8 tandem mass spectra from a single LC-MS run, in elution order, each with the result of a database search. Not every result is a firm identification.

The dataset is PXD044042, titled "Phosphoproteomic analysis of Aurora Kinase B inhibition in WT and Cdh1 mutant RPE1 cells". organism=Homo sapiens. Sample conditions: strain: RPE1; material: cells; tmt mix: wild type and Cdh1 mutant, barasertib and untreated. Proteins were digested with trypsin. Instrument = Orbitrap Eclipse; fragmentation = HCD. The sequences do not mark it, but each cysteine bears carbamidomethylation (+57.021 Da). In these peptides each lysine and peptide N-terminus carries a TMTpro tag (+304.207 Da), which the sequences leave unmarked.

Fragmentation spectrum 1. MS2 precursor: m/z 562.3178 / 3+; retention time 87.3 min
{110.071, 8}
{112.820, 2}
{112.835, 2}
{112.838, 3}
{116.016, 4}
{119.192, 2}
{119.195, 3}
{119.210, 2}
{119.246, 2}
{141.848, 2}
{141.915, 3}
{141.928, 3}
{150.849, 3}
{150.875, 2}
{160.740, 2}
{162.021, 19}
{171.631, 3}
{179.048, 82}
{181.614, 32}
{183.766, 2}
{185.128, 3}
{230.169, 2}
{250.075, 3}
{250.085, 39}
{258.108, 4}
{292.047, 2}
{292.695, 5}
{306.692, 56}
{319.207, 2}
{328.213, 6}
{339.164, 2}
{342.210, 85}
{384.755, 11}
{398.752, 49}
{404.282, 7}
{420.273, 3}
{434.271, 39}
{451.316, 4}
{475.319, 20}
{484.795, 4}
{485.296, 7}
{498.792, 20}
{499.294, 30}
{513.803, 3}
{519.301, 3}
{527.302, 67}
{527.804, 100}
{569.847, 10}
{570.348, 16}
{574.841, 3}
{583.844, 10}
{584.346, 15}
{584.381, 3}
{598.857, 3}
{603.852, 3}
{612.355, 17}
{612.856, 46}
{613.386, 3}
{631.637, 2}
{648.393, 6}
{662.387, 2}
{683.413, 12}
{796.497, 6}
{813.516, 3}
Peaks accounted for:
179.048	y1 +C
250.085	y2 +A
404.282	b1 +V
475.319	b2 +A
306.692	b3(2+) +H
683.413	b4 +A
342.210	b4(2+)
796.497	b5 +L
398.752	b5(2+)
434.271	b6(2+) +A
498.792	b7(2+) +E
527.302	b8(2+) +G
583.844	b9(2+) +L
612.355	b10(2+) +G
574.841	b9-H2O(2+)
584.381	a3
185.128	int AL
258.108	int AEG
110.071	imm. H
ID: VAHALAEGLGVIAC
Confidence: almost certain
Backbone bonds with an ion: 12 of 13; Specificity: one end was not made by the enzyme

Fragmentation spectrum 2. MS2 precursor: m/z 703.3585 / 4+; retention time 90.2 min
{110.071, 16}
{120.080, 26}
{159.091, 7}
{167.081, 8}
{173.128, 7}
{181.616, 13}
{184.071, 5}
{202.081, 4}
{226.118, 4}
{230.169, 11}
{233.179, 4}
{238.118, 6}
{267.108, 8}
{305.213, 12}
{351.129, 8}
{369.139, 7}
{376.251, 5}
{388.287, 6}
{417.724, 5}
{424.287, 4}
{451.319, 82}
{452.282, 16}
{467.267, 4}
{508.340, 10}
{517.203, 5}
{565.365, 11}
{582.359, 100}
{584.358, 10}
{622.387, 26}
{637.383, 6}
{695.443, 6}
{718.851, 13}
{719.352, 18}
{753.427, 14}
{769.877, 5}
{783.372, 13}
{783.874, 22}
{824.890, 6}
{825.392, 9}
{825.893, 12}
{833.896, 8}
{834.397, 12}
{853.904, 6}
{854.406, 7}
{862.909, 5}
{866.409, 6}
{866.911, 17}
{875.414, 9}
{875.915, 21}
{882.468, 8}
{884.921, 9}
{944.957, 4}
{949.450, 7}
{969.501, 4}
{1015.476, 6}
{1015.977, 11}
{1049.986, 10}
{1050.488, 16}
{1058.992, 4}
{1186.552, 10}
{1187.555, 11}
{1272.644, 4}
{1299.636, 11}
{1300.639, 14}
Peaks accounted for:
451.319	y1 +K
582.359	y2 +M
695.443	y3 +I
452.282	b1 +F
565.365	b2 +L
622.387	b3 +G
753.427	b4 +M
882.468	b5 +E
969.501	b6 +S
1186.552	b8 +CG
1299.636	b9 +I
718.851	b10(2+) +H
783.372	b11(2+) +E
833.896	b12(2+) +T
824.890	b12-H2O(2+)
875.414	b13-H2O(2+)
1049.986	b16-NH3(2+)
424.287	a1
184.071	int NS-H2O
202.081	int NS
267.108	int HE
110.071	imm. H
120.080	imm. F
305.213	tag ion
719.352	b10(2+) iso1
783.874	b11(2+) iso1
825.392	b12-H2O(2+) iso1
825.893	b12-H2O(2+) iso2
834.397	b12(2+) iso1
1050.488	b16-NH3(2+) iso1
1187.555	b8 iso1
1300.639	b9 iso1
ID: FLGMESCGIHETTFNSIMK
Confidence: almost certain
Backbone bonds with an ion: 14 of 18; Specificity: one end was not made by the enzyme

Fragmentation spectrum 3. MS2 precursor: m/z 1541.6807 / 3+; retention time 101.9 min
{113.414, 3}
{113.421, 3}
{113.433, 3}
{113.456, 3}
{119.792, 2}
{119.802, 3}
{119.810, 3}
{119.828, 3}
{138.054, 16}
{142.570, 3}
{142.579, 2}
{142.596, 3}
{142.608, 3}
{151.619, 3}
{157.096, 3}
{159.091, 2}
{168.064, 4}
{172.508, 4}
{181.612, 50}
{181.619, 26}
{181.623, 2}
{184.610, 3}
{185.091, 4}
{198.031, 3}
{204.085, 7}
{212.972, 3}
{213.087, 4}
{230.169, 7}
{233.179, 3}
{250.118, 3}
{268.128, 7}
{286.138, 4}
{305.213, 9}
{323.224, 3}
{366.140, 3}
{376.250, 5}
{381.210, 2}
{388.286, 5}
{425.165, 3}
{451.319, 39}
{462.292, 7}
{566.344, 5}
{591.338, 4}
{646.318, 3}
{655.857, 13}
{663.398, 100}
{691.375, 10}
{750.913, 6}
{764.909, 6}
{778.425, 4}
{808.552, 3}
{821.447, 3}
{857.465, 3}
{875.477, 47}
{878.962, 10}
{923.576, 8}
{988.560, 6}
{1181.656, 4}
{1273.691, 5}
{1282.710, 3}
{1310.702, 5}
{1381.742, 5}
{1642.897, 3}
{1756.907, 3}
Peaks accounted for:
451.319	y1 +K
566.344	y2 +D
663.398	y3 +P
778.425	y4 +D
875.477	y5 +P
988.560	y6 +L
1273.691	y9 +PST
376.250	b1 +A
808.552	b2 +K
923.576	b3 +D
462.292	b3(2+)
1181.656	b5 +EE
591.338	b5(2+)
1310.702	b6 +E
655.857	b6(2+)
1381.742	b7 +A
691.375	b7(2+)
764.909	b8(2+) +F
821.447	b9(2+) +L
1756.907	b10 +D
878.962	b10(2+)
857.465	y5-H2O
1282.710	a6
157.096	int PS-CO
185.091	int PS
213.087	int DP
268.128	int PST-H2O
286.138	int PST
425.165	int PDPD
159.091	imm. W
305.213	tag ion
ID: AKDEEEAFLDWS[Phospho]DDDDDDDDGFDPSTLPDPDK at M+1
Confidence: almost certain
Backbone bonds with an ion: 16 of 31

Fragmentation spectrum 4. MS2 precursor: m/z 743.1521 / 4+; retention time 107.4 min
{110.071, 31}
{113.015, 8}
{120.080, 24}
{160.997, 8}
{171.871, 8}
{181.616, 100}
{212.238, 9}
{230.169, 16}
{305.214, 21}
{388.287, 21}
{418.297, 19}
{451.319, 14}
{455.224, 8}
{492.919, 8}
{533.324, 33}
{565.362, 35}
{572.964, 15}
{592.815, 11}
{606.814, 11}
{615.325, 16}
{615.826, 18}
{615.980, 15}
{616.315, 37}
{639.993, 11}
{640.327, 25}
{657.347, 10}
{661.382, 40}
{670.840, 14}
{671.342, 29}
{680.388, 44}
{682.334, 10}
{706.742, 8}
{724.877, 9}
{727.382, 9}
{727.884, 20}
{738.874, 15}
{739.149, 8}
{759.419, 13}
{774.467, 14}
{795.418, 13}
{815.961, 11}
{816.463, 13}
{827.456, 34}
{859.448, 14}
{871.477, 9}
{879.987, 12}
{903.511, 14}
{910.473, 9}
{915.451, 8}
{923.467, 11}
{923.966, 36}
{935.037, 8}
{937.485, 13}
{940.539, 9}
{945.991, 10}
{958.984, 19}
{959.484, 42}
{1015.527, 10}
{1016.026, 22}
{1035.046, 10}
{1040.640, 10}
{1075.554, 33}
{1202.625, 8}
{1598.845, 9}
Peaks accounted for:
451.319	y1 +K
565.362	y2 +N
680.388	y3 +D
827.456	y4 +F
940.539	y5 +I
418.297	b1 +I
533.324	b2 +D
661.382	b3 +Q
774.467	b4 +L
903.511	b5 +E
1075.554	b7 +GD
606.814	b8(2+) +H
670.840	b9(2+) +Q
727.382	b10(2+) +L
923.467	b13(2+) +IQE[Cation:Na]
958.984	b14(2+) +A
1015.527	b15(2+) +L
110.071	imm. H
120.080	imm. F
305.214	tag ion
959.484	b14(2+) iso1
1016.026	b15(2+) iso1
ID: IDQLEGDHQLIQEALIFDNK, carrying a sodium ion in place of a proton (+21.982 Da) at an undetermined site
Confidence: highly likely

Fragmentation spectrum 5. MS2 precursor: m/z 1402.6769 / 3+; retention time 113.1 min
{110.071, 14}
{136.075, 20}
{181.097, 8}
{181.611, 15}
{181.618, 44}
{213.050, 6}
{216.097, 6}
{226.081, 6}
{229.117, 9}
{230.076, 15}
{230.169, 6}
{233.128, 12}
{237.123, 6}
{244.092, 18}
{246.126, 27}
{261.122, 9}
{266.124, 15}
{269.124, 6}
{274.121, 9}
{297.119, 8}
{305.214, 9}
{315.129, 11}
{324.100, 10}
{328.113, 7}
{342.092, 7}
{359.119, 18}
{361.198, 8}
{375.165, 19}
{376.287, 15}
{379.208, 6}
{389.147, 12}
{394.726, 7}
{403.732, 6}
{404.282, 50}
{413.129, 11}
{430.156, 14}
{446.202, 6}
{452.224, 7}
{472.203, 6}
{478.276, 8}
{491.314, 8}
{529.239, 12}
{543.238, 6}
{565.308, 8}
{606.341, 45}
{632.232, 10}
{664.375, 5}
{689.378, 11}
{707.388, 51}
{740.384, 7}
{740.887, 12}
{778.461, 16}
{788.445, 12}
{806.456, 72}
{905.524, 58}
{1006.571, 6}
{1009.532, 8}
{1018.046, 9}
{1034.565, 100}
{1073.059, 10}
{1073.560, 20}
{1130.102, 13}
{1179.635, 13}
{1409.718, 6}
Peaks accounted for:
404.282	b1 +V
491.314	b2 +S
606.341	b3 +D
707.388	b4 +T
806.456	b5 +V
905.524	b6 +V
1034.565	b7 +E
1073.059	b17(2+)
689.378	b4-H2O
788.445	b5-H2O
376.287	a1
778.461	a5
1006.571	a7
216.097	int NT
226.081	int EN-H2O
229.117	int VE
230.076	int DN
233.128	int PY-CO
244.092	int EN
246.126	int CI-CO
261.122	int PY
266.124	int HQ
274.121	int CI
297.119	int NEA-H2O
315.129	int NEA
324.100	int YC
359.119	int DNE
375.165	int PYN
379.208	int HQL
389.147	int CID
430.156	int DNEA
446.202	int PYNA
452.224	int SVHQ
472.203	int IDNE
478.276	int VHQL
110.071	imm. H
136.075	imm. Y
305.214	tag ion
1073.560	b17(2+) iso1
ID: VSDTVVEPYNATLSVHQLVENTDETYCIDNEALY
Confidence: about even

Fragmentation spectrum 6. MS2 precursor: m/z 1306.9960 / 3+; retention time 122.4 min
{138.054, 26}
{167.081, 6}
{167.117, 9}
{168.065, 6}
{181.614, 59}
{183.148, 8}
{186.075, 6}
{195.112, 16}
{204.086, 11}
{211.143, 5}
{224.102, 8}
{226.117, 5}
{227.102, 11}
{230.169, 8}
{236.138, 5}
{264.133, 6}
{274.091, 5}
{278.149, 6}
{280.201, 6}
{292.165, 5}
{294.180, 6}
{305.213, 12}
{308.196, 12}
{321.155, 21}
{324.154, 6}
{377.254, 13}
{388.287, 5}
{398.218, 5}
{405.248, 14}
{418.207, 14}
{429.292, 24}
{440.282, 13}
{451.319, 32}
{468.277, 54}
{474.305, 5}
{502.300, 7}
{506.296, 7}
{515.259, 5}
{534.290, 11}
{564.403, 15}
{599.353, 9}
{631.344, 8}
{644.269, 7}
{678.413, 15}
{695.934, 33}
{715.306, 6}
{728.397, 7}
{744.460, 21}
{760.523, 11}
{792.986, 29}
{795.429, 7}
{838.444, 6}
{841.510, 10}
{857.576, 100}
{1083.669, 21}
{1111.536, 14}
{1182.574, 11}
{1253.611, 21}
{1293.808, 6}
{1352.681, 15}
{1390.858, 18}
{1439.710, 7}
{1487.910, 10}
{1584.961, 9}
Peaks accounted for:
451.319	y1 +K
564.403	y2 +L
760.523	y4 +PV
857.576	y5 +P
429.292	y5(2+)
1083.669	y7 +PE
1293.808	y9 +PL
1390.858	y10 +P
695.934	y10(2+)
1487.910	y11 +P
744.460	y11(2+)
1584.961	y12 +P
792.986	y12(2+)
841.510	y13(2+) +P
468.277	b1 +Y
678.413	b3 +PL
838.444	b4 +C
1111.536	b7 +SAD
1182.574	b8 +A
1253.611	b9 +A
1352.681	b10 +V
1439.710	b11 +S
440.282	a1
167.117	int PP-CO
183.148	int PL-CO
195.112	int PP
211.143	int PL
227.102	int PE
292.165	int PPP
294.180	int PPV
308.196	int PPL
324.154	int PEP
405.248	int PPPL
502.300	int PPPPL
534.290	int PPLPE
599.353	int PPPPPL
631.344	int PPPLPE
644.269	int PLCSAD
305.213	tag ion
ID: YPLCSADAAVSTT[Phospho]PPGS[Phospho]PPPPPPLPEPPVLK at M+1
Confidence: more likely than not
Also possible: YPLCSADAAVST[Phospho]TPPGS[Phospho]PPPPPPLPEPPVLK at M+1 - less likely; YPLCSADAAVST[Phospho]T[Phospho]PPGSPPPPPPLPEPPVLK at M+1 - less likely

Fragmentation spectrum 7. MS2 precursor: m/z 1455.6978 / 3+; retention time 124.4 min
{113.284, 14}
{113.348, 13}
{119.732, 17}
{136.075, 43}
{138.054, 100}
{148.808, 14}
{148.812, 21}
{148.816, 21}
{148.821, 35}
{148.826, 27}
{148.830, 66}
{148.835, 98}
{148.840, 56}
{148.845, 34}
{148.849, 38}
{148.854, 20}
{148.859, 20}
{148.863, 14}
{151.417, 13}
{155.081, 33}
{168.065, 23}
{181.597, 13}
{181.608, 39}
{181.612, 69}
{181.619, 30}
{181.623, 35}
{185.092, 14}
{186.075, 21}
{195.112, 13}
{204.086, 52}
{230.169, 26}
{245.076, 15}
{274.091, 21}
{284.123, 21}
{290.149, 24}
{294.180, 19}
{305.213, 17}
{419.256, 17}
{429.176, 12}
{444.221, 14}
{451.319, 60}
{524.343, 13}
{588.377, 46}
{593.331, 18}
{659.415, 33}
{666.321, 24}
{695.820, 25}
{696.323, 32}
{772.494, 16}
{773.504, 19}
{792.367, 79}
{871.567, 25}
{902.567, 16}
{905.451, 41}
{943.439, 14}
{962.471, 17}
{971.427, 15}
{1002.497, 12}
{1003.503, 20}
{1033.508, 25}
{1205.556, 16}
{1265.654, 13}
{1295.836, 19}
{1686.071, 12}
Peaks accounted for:
451.319	y1 +K
588.377	y2 +H
659.415	y3 +A
772.494	y4 +L
871.567	y5 +V
1295.836	y9
419.256	b1 +N
792.367	b4 +EED
905.451	b5 +I
962.471	b6 +G
1033.508	b7 +A
1205.556	b9 +GD
524.343	int PLTIV
136.075	imm. Y
305.213	tag ion
773.504	y4 iso1
ID: NEEDIGAGDQGLMFGYATDETEECMPLTIVLAHK at M+2
Confidence: more likely than not
Also possible: NEEDIGAGDQ[Deamidated]GLMFGYATDETEECMPLTIVLAHK at M+1 - less likely

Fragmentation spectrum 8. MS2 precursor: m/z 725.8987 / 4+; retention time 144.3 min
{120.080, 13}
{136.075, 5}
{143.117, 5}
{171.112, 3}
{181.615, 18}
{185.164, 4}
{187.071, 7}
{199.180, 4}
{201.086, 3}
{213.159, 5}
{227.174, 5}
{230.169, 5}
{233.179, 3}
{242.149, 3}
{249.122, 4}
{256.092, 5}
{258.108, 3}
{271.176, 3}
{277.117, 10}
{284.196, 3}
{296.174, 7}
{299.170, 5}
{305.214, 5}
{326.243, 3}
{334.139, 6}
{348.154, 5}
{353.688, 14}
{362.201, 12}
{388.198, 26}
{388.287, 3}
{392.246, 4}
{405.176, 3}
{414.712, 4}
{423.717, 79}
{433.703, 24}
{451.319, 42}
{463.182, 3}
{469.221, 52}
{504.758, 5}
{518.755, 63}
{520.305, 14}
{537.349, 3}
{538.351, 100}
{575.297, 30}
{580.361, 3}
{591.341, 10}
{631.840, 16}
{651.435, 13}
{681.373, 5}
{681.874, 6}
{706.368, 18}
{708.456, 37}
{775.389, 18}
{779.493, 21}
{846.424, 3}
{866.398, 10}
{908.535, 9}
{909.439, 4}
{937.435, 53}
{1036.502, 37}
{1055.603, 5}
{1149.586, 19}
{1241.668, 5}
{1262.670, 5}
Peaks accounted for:
451.319	y1 +K
538.351	y2 +S
651.435	y3 +I
708.456	y4 +G
779.493	y5 +A
908.535	y6 +E
1055.603	y7 +F
1241.668	y9 +GE
392.246	b1 +S
520.305	b2 +Q
591.341	b3 +A
706.368	b4 +D
866.398	b5 +C
937.435	b6 +A
1036.502	b7 +V
1149.586	b8 +L
1262.670	b9 +I
909.439	a6
143.117	int AV-CO
171.112	int AV
185.164	int VL-CO
187.071	int AD
199.180	int LI-CO
201.086	int EA
213.159	int VL
227.174	int LI
242.149	int VAA
249.122	int EF-CO
258.108	int EAG
277.117	int EF
284.196	int AVL
299.170	int VAAG
326.243	int VLI
334.139	int GEF
348.154	int FEA
405.176	int FEAG
463.182	int GEFE
120.080	imm. F
305.214	tag ion
ID: SQADCAVLIVAAGVGEFEAGISK
Confidence: almost certain
Backbone bonds with an ion: 17 of 22; Specificity: one end was not made by the enzyme